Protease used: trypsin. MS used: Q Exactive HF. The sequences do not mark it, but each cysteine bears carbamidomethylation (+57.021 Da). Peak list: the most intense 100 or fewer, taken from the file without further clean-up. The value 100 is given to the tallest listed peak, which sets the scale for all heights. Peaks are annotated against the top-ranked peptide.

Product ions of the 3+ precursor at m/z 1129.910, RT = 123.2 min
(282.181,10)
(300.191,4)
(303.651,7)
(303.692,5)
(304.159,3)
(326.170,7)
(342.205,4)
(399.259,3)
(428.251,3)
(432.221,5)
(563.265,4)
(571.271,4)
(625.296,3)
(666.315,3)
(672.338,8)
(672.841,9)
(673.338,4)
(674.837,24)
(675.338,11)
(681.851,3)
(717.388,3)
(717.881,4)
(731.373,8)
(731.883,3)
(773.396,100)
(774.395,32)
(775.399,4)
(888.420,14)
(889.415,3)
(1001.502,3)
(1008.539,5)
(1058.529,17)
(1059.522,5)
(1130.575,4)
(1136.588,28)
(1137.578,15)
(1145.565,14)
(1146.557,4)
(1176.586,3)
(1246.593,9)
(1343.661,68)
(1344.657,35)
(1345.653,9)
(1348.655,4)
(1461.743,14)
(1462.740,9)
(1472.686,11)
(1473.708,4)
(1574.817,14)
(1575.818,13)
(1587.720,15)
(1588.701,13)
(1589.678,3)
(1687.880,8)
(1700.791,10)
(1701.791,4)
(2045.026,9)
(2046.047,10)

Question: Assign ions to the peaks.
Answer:
- y6, 773.396
- y12, 1343.661
- y12 isotope, 1344.657
- y6 isotope, 774.395
- b10, 1136.588
- b12++, 674.837
- y9, 1058.529
- y14, 1587.720
- b14, 1574.817
- b13, 1461.743
- y10, 1145.565
- y7, 888.420
- b14 isotope, 1575.818
- b12++ isotope, 675.338
- y13, 1472.686
- y15, 1700.791
- b3-H2O, 282.181
- y12 2nd isotope, 1345.653
- y11, 1246.593
- b13 isotope, 1462.740
- y12++ isotope, 672.841
- b13++, 731.373
- y12++, 672.338
- internal PDL, 326.170
- y3, 432.221
- b9, 1008.539
- y12++ 2nd isotope, 673.338
- y4, 563.265
- internal PTSGLD, 571.271
- b12, 1348.655
- b3, 300.191
- y6 2nd isotope, 775.399
- y15 isotope, 1701.791
- y8, 1001.502
- y2, 304.159
- b4, 399.259
- y7 isotope, 889.415
- b12-NH3++, 666.315

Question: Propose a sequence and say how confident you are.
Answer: VSIVCALQHQPDLIILDEPTSGLDPLMQER
Estimated confidence: 99%